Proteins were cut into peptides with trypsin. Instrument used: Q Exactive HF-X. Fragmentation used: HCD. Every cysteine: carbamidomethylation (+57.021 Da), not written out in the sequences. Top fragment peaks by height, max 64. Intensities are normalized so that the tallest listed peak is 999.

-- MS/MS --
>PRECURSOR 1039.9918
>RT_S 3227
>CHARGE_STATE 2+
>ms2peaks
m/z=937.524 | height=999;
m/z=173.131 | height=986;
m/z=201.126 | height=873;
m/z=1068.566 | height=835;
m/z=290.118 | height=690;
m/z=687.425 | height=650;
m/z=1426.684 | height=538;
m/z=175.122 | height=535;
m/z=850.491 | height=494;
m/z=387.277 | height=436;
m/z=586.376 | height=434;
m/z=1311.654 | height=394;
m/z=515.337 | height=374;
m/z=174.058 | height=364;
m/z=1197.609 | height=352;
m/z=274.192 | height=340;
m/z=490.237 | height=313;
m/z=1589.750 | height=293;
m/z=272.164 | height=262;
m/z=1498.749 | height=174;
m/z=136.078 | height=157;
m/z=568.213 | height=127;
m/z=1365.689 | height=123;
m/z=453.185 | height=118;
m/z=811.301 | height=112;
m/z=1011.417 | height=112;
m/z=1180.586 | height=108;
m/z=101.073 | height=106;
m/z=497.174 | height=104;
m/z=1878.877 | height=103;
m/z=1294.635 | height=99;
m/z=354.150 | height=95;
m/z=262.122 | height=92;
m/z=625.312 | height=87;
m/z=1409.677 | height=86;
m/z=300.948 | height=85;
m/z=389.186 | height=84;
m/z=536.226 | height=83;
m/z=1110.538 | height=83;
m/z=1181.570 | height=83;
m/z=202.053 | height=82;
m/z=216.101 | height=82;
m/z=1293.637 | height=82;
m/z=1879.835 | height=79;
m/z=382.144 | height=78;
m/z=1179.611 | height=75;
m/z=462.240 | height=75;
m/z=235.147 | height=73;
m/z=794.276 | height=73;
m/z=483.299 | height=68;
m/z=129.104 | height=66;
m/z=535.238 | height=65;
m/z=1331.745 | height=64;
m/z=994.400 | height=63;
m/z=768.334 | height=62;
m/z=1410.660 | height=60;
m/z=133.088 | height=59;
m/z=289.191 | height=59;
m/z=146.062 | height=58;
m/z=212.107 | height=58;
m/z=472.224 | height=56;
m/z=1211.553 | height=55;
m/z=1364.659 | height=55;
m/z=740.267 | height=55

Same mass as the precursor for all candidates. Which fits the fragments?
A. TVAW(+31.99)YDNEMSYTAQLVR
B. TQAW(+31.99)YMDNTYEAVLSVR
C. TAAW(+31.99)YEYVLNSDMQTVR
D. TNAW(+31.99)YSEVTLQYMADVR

A. Compare the matched b and y ions: 18 for A, 2 for B, 2 for C and 3 for D.

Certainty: fairly confident
Peak assignments: 101.073 imm Q | 136.078 imm Y | 173.131 a2 | 175.122 y1 | 201.126 b2 | 262.122 int. AW(+31.99)-CO | 272.164 b3 | 274.192 y2 | 290.118 int. AW(+31.99) | 354.150 int. W(+31.99)Y-CO | 382.144 int. W(+31.99)Y | 387.277 y3 | 389.186 int. VAW(+31.99) | 453.185 int. AW(+31.99)Y | 462.240 a4 | 472.224 b4-H2O | 490.237 b4 | 497.174 int. W(+31.99)YD | 515.337 y4 | 568.213 int. AW(+31.99)YD | 586.376 y5 | 687.425 y6 | 768.334 b6 | 850.491 y7 | 937.524 y8 | 994.400 b8-NH3 | 1011.417 b8 | 1068.566 y9 | 1180.586 y10-NH3 | 1197.609 y10 | 1293.637 y11-H2O | 1294.635 y11-NH3 | 1311.654 y11 | 1426.684 y12 | 1589.750 y13